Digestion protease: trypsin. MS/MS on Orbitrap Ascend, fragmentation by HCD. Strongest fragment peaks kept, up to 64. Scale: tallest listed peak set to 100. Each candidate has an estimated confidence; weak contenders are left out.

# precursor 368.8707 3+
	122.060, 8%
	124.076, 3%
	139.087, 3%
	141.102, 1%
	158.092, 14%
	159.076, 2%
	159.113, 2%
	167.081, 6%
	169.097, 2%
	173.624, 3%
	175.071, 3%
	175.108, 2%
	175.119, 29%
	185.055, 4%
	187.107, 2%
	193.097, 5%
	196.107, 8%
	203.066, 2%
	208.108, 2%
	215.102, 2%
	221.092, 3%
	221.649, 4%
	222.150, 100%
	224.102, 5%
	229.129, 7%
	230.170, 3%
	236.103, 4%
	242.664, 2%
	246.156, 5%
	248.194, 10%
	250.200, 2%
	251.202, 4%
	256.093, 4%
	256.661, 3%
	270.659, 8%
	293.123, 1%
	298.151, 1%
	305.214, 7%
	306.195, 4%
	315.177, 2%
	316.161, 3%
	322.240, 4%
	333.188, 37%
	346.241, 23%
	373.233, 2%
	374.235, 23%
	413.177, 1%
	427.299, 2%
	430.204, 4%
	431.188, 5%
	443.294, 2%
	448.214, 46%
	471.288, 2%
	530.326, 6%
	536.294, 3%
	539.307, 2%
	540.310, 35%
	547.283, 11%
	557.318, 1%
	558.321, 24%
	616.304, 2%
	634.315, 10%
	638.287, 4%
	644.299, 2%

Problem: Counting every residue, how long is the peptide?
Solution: A total of 8 residues.

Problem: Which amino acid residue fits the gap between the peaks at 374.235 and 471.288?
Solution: The interval measures 97.053 and matches proline (P), residue mass 97.053.

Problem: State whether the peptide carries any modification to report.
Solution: Yes. On the peptide: a TMTpro tag on the N-terminus and dehydration on S1.

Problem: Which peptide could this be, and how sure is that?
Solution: [TMTpro]-S[Dehydrated]PSVDSAR
Est. probability: 0.90
Also possible: n/a

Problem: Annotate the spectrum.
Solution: {"175.12": "y1 +R", "246.16": "y2 +A", "333.19": "y3 +S", "448.21": "y4 +D", "547.28": "y5 +V", "634.32": "y6 +S", "374.24": "b1 +[TMTpro]-S[Dehydrated]", "471.29": "b2 +P", "558.32": "b3 +S", "158.09": "y1-NH3", "229.13": "y2-NH3", "315.18": "y3-H2O", "316.16": "y3-NH3", "430.20": "y4-H2O", "431.19": "y4-NH3", "616.30": "y6-H2O", "540.31": "b3-H2O", "346.24": "a1", "443.29": "a2", "530.33": "a3", "159.08": "int. SA", "159.11": "int. SV-CO", "169.10": "int. SV-H2O", "175.07": "int. DS-CO", "185.06": "int. DS-H2O", "187.11": "int. SV", "203.07": "int. DS", "215.10": "int. VD", "305.21": "tag ion"}

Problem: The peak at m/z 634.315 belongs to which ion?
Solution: The ion y6 gives the peak at m/z 634.315; it corresponds to the last 6 residues (SVDSAR), charge 1+.

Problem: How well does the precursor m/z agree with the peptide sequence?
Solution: Theory gives m/z 368.8705; the error is then +0.6 ppm.

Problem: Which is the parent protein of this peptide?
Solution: Splicing regulator ARVCF (ARVCF, O00192), residues 343 to 350.

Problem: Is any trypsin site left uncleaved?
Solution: Count: 0.